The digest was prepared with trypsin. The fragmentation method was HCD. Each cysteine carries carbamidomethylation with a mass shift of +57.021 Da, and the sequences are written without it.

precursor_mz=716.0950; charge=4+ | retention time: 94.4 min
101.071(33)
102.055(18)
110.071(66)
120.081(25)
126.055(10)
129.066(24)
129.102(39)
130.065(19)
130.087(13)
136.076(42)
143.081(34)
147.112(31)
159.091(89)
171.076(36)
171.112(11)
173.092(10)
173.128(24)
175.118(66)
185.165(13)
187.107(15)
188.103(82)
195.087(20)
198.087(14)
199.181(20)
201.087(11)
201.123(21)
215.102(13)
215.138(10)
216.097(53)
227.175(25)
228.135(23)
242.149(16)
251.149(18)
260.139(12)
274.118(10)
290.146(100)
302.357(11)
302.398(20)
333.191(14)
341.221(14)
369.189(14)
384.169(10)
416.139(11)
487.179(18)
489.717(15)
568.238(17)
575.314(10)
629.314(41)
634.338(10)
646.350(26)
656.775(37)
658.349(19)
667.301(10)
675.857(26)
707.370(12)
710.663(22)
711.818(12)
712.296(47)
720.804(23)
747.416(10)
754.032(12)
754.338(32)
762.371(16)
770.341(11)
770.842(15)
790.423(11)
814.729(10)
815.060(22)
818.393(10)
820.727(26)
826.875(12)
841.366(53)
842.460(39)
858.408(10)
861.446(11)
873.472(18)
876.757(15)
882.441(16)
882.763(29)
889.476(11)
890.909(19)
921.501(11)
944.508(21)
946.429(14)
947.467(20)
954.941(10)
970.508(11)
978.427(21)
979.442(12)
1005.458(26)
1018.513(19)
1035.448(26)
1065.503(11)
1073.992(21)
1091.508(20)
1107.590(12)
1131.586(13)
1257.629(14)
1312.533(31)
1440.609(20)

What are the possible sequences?
* NTWSILHTQGALVQGGYGHSSVYDDR [99%]

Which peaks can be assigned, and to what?
101.07 imm(Q), 110.07 imm(H), 129.07 internal GA, 136.08 imm(Y), 159.09 imm(W), 173.13 internal SI-CO, 175.12 y1, 187.11 internal SV, 188.10 a2, 195.09 internal GH, 198.09 b2-H2O, 199.18 internal IL-CO, 201.12 internal SI, 216.10 b2, 227.18 internal IL, 228.14 internal VQ, 242.15 internal GAL, 251.15 internal LH, 274.12 internal WS, 290.15 y2, 341.22 internal LVQ, 384.17 b3-H2O, 489.72 y8^2+, 568.24 y4, 656.78 y12^2+, 667.30 y5, 712.30 y13-NH3^2+, 720.80 y13^2+, 754.03 y21^3+, 754.34 y6, 770.34 y14^2+, 770.84 y14^2+ 13C, 820.73 y23^3+, 826.88 y15^2+, 841.37 y7, 882.76 y24^3+, 890.91 y17^2+, 946.43 y18-NH3^2+, 954.94 y18^2+, 978.43 y8, 979.44 y8 13C, 1005.46 y19^2+, 1035.45 y9, 1073.99 y20^2+, 1312.53 y12, 1440.61 y13